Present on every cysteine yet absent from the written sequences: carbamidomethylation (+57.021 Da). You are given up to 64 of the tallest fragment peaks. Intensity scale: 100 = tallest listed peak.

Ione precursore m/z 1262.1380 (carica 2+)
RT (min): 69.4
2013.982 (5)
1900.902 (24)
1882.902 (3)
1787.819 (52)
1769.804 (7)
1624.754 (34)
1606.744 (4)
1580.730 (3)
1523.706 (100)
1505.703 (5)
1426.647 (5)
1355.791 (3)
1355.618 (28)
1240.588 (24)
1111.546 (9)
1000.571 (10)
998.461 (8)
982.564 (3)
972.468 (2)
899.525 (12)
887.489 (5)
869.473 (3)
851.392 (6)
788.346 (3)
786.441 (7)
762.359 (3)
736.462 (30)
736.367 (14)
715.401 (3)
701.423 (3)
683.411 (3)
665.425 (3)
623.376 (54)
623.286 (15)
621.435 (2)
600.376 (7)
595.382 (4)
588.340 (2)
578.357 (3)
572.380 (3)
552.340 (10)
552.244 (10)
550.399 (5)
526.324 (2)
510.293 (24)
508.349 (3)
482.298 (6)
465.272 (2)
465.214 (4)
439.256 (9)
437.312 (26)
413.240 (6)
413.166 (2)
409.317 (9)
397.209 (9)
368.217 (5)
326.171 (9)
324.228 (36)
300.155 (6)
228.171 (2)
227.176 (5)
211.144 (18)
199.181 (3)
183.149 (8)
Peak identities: 465.214 (y4) | 552.244 (y5) | 623.286 (y6) | 736.367 (y7) | 851.392 (y8) | 998.461 (y9) | 1111.546 (y10) | 1240.588 (y11) | 1355.618 (y12) | 1426.647 (y13) | 1523.706 (y14) | 762.359 (y14²⁺) | 1624.754 (y15) | 1787.819 (y16) | 1900.902 (y17) | 2013.982 (y18) | 300.155 (b3) | 397.209 (b4) | 510.293 (b5) | 623.376 (b6) | 736.462 (b7) | 899.525 (b8) | 1000.571 (b9) | 1505.703 (y14-H2O) | 1606.744 (y15-H2O) | 1769.804 (y16-H2O) | 1882.902 (y17-H2O) | 982.564 (b9-H2O) | 482.298 (a5) | 595.382 (a6) | 183.149 (internal PL-CO) | 199.181 (internal LL-CO) | 211.144 (internal PL) | 227.176 (internal LL) | 324.228 (internal PLL) | 326.171 (internal DPL) | 413.166 (internal PAN(deam)E) | 437.312 (internal PLLI) | 439.256 (internal DPLL) | 600.376 (internal PLLIY) | 701.423 (internal PLLIYT)
Best hit: LADPLLIYTPAN(deam)EIFDIASCSAK
Estimated probability: 0.99
Not ruled out: -
Molecular formula: C114H179N25O37S
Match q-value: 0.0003

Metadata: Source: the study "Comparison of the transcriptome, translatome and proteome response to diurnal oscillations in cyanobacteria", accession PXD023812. The sample material stems from Synechocystis sp. PCC 6803 substr. GT-I. Conditions of this sample: strain: PCC 6803 substrain GT-I; material: cells; medium: BG-11; setting: turbidostat photobioreactor, artificial day-night light regime, 7% CO2. The proteins underwent trypsin digestion. Instrument: Q Exactive HF (fragmentation by HCD).